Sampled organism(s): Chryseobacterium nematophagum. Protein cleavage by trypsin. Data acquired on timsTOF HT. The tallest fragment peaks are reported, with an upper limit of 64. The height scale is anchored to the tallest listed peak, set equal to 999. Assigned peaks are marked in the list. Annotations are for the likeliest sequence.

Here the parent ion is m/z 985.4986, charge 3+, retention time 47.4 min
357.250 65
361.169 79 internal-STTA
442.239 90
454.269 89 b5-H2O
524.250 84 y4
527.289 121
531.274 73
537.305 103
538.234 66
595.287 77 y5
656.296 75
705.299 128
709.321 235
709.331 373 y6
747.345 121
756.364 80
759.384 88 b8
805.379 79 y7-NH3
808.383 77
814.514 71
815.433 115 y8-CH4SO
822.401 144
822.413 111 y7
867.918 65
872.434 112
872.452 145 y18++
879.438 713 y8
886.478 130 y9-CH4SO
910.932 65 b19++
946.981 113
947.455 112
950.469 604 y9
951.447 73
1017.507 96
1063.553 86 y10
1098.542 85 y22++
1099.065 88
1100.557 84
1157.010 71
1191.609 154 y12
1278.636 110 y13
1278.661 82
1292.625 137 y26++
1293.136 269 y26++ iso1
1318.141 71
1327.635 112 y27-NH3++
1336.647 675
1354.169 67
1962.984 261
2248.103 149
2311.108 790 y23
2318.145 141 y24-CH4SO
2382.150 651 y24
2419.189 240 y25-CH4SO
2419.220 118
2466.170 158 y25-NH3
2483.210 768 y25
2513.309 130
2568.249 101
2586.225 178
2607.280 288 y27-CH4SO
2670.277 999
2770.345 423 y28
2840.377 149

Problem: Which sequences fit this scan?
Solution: LAVSTTADYAAFHGGTLSGALAGINATM[+15.9949]TR
ID confidence: 0.99
Lower-ranked matches: n/a

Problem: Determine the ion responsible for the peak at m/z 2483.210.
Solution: Ion y25 is the peak at m/z 2483.210: the last 25 residues (TADYAAFHGGTLSGALAGINATMTR), charge 1+.

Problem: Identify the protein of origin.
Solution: T9SS C-terminal target domain-containing protein (D1632_15930, A0A3M7L8W7), residues 198 to 227; it is shared, with other genes numbering 1.